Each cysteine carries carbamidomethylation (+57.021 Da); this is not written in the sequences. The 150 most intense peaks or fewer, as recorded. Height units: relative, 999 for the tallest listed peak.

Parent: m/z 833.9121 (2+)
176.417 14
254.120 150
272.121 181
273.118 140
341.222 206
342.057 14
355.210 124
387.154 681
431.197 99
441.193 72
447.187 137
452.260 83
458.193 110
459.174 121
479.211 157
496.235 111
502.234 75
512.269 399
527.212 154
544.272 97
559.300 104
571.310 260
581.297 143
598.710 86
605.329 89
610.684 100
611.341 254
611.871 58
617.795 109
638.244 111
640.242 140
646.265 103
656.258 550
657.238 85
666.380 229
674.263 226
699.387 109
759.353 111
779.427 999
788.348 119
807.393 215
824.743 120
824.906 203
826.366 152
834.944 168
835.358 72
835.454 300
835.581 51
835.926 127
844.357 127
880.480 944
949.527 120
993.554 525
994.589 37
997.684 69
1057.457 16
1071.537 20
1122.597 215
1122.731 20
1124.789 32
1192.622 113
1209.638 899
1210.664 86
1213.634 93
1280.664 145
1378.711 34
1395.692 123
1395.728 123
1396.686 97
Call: LDDGGSEIINYTLEK
Probability: 0.40
Other possibilities: something unlisted (0.60)
Precursor neutral mass: 1665.810 Da
Ions assigned:
| m/z | ion |
|---|---|
| 458.193 | b5 |
| 527.212 | b6-H2O |
| 605.329 | y10^2 |
| 646.265 | a7 |
| 656.258 | b7-H2O |
| 674.263 | b7 |
| 824.906 | parent-H2O^2 |
| 880.480 | y7 |
| 993.554 | y8 |
| 1122.597 | y9 |
| 1192.622 | y10-NH3 |
| 1209.638 | y10 |

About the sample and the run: Proteins were digested with trypsin. The peptides were measured on Q Exactive.